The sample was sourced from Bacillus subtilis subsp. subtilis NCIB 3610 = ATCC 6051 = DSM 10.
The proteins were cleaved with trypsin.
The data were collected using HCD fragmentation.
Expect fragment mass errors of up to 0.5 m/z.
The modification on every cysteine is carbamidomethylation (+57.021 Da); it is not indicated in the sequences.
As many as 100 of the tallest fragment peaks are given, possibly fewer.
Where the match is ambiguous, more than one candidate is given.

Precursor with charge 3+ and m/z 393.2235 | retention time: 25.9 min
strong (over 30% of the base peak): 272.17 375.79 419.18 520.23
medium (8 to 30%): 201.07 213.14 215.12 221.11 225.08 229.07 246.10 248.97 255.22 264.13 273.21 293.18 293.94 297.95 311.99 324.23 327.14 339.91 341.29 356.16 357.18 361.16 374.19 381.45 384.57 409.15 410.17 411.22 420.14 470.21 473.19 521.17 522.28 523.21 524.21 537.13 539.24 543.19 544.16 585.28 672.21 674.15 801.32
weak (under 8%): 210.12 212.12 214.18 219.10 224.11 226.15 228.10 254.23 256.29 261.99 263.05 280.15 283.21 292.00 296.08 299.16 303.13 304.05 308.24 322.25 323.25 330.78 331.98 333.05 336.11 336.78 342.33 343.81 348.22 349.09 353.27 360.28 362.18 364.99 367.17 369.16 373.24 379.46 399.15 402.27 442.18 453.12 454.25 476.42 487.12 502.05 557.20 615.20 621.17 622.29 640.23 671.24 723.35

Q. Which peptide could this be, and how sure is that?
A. {"KIVESTTFPR": "confident, 99%"}

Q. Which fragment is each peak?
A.
272.17  y2 +PR
419.18  y3 +F
520.23  y4 +T
341.29  b3 +KIV
470.21  b4 +E
324.23  b3-NH3
420.14  y3 M+1
521.17  y4 M+1

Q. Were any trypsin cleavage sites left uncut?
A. The count is 1, after K1.

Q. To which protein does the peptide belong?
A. SPbeta prophage-derived aminoglycoside N(3')-acetyltransferase-like protein YokD (yokD, O32003), residues 3 to 12.

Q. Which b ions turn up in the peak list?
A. b3 and b4.